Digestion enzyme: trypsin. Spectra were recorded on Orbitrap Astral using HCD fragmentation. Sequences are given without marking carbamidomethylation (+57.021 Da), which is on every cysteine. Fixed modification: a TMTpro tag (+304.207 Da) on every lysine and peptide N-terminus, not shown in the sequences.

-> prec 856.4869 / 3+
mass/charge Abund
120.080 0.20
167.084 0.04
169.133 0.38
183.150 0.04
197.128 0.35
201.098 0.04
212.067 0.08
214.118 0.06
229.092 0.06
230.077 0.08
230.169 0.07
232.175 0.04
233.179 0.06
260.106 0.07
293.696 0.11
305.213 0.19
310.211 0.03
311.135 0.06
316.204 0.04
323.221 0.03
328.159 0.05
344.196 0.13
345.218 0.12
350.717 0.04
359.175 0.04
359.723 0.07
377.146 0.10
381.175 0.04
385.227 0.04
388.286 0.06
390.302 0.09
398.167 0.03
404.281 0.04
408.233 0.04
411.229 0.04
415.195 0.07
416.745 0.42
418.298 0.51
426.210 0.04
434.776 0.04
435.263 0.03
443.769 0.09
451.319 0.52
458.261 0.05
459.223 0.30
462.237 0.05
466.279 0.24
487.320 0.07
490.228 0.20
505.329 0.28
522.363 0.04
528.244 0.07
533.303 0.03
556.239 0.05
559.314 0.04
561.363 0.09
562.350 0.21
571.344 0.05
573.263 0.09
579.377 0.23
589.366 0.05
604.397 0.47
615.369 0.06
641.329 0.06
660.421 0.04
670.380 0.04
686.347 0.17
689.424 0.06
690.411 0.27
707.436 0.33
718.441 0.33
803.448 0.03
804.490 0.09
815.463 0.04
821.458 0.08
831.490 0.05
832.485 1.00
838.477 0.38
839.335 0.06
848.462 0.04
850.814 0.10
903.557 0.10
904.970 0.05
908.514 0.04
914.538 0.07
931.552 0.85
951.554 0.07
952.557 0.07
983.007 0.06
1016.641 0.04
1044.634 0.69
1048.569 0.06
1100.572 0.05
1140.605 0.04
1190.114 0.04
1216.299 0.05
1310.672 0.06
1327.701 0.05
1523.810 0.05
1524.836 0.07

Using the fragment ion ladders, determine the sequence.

The precursor appears at m/z 856.4869 with charge 3+; its neutral mass is 2566.439 Da.

The y series is read from the C-terminus and starts from water plus a proton (19.018):
y1 451.319: +432.301 = K(+304.21)
y2 579.377: +128.058 = Q
y3 707.436: +128.059 = Q
y4 838.477: +131.041 = M
y5 951.554: +113.077 = L/I
y? 1327.701: +376.147 = a gap that this step does not resolve
y? 1523.810: +196.109 = a gap, perhaps P + V
Last y -> MH+ (whole peptide): 1043.64 = a gap that this step does not resolve

b series read N-terminus first; origin at a proton (1.007):
b1 418.298: +417.291 = L/I with the terminal +304.21
b2 505.329: +87.031 = S
b3 604.397: +99.068 = V
b4 718.441: +114.044 = N
b5 832.485: +114.044 = N
b6 931.552: +99.067 = V
b7 1044.634: +113.082 = L/I

Together the steps give LSVNNVL[196.109][376.147]LMQQK, with each open stretch written as its mass. Read L as L or I.

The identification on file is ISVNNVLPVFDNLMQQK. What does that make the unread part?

- PV: calculated 196.121, observed 196.109
- FDN: calculated 376.138, observed 376.147
Peptide mass: 2566.444 Da (calculated).

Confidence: confident
Assigned peaks:
832.485	b5
931.552	b6
1044.634	b7
451.319	y1
418.298	b1
604.397	b3
838.477	y4
169.133	internal-PV-CO
197.128	internal-PV
707.436	y3
718.441	b4
459.223	internal-PVFD
505.329	b2
690.411	y3-NH3
579.377	y2
562.350	y2-NH3
490.228	internal-FDNL
120.080	Imm-F
305.213	intact tag
686.347	internal-PVFDNL
344.196	internal-PVF
377.146	internal-FDN
903.557	a6
850.814	precursor-NH3 3+
573.263	internal-PVFDN
804.490	a5
561.363	y2-H2O
390.302	a1
230.077	internal-DN
952.557	y5 M+1
487.320	b2-H2O
260.106	internal-MQ
951.554	y5
415.195	internal-SVNN
689.424	y3-H2O
229.092	internal-NN
1310.672	y8-NH3
214.118	internal-VN
1048.569	y6-NH3
328.159	internal-VNN
1523.810	y10
1327.701	y8
815.463	b5-NH3
1016.641	a7
411.229	y4-NH3 2+
359.175	internal-NLM
201.098	internal-NN-CO
310.211	internal-VLP
533.303	y6 2+